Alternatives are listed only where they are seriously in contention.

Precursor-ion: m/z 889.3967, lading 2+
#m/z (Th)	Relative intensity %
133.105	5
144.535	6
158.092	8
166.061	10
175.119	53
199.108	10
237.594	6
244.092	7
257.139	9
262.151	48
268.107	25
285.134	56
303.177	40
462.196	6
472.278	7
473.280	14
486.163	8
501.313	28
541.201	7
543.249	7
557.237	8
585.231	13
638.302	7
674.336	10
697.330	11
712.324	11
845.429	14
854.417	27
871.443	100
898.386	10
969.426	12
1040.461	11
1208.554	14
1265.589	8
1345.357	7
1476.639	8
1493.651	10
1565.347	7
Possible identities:
1. FHNNGPAAAGETFSDSR [near certain, 99%]
Chemical formula: C75H108N24O27 | Error: -1.5 ppm | Backbone bonds with an ion: 8 of 16 | Protein's organism: Saccharomyces cerevisiae | Precursor neutral mass: 1776.779 Da | Order taken from the database: F1-H2, N3-G5, P6-A7, G10-E11, T12-D15
Peaks accounted for: 158.092 is y1-NH3, 175.119 is y1, 257.139 is a2, 262.151 is y2, 285.134 is b2, 712.324 is y6, 898.386 is y8, 969.426 is y9, 1040.461 is y10, 1208.554 is y12, 1476.639 is y15-NH3, 1493.651 is y15

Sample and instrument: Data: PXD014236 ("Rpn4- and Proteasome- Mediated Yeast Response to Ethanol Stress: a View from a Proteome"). The analysed material came from Saccharomyces cerevisiae. The sample: medium: YPD. Digest: trypsin. The mass spectrometer used for acquisition was Q Exactive HF.